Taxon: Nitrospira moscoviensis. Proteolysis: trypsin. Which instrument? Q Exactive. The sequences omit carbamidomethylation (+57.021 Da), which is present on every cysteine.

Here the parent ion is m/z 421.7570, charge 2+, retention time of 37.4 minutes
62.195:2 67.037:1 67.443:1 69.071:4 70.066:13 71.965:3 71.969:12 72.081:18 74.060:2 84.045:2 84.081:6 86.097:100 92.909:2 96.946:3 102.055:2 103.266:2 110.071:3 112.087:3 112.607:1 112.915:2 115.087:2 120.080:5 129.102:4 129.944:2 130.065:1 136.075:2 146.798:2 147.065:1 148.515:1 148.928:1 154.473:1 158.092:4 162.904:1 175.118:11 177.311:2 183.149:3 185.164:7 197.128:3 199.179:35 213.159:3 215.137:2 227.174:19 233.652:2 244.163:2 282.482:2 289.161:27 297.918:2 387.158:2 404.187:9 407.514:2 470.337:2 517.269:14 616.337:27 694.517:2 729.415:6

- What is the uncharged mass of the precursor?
  841.499 Da, found by subtracting 1.00728 from the m/z and multiplying the difference by 2.

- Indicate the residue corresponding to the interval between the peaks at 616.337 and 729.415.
  The gap equals 113.078 and corresponds to leucine or isoleucine (L/I), which has a residue mass of 113.084.

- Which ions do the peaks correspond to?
  175.118 [y1]; 289.161 [y3]; 404.187 [y4]; 517.269 [y5]; 616.337 [y6]; 729.415 [y7]; 227.174 [b2]; 158.092 [y1-NH3]; 387.158 [y4-NH3]; 199.179 [a2]; 185.164 [internal-LV-CO]; 213.159 [internal-LV]; 72.081 [V immonium]; 86.097 [L/I immonium]; 112.087 [R-NH3 immonium]

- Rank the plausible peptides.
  {"ILVLDGGR": "99%"}

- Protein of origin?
  Multidrug resistance ABC transporter ATP-binding and permease (NITMOv2_2407, A0A0K2GDZ0), residues 540 to 547.

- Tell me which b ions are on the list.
  b2.